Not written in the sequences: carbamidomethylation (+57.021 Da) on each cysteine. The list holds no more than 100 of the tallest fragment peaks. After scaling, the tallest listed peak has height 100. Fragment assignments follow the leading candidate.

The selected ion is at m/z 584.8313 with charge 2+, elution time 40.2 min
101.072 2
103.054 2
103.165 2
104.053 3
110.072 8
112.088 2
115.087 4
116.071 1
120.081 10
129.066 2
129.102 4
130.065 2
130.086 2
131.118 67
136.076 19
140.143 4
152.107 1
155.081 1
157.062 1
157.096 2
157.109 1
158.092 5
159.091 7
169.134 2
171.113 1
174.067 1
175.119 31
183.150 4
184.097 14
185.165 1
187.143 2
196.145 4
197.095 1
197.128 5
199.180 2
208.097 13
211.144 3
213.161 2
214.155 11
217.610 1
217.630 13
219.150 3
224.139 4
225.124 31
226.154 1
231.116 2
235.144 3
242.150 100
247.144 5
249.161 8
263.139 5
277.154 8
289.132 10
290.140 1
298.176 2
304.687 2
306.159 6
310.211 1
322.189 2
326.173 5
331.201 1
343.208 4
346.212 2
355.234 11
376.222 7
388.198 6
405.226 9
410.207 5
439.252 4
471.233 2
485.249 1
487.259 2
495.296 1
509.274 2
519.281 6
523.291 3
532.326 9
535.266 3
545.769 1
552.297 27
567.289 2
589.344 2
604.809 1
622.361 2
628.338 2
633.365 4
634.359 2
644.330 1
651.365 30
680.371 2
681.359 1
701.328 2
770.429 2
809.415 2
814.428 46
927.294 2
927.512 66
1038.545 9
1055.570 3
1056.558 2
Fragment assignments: 175.119 is y1 | 306.159 is y2 | 405.226 is y3 | 552.297 is y4 | 651.365 is y5 | 814.428 is y6 | 927.512 is y7 | 1055.570 is y8 | 242.150 is b2 | 355.234 is b3 | 157.109 is y1-H2O | 158.092 is y1-NH3 | 289.132 is y2-NH3 | 388.198 is y3-NH3 | 535.266 is y4-NH3 | 1038.545 is y8-NH3 | 224.139 is b2-H2O | 225.124 is b2-NH3 | 214.155 is a2 | 219.150 is VF-CO internal | 231.116 is VM internal | 235.144 is YV-CO internal | 247.144 is VF internal | 249.161 is LY-CO internal | 263.139 is YV internal | 277.154 is LY internal | 346.212 is VFV internal | 376.222 is LYV internal | 410.207 is YVF internal | 509.274 is YVFV internal | 523.291 is LYVF internal | 101.072 is Q immonium | 104.053 is M immonium | 112.088 is R-NH3 immonium | 120.081 is F immonium | 136.076 is Y immonium
Matches:
* LQLYVFVMR - 0.99
Modifications: none
Theoretical neutral mass: 1167.6474 Da
Error: +0.5 ppm
Intensity explained: 66%
Cleavages seen: 8 of 8
Order taken from the database: none

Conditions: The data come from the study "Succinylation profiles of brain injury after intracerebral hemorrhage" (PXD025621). Sample organism: Mus musculus. Brain tissue lysed in urea buffer with nicotinamide and trichostatin A, trypsin-digested, succinyllysine peptides enriched with antibody beads, C18 ZipTip desalting; EASY-nLC 1200 reverse-phase gradient, Q Exactive HF(-X) data-dependent HCD, label-free quantification. Conditions of this sample: strain: C57BL/6; material: brain tissue; treatment: sham (saline injection); time: 3 days after surgery; extract: succinyllysine-enriched peptides. Proteins were digested with trypsin. These are HCD spectra acquired on Q Exactive HF.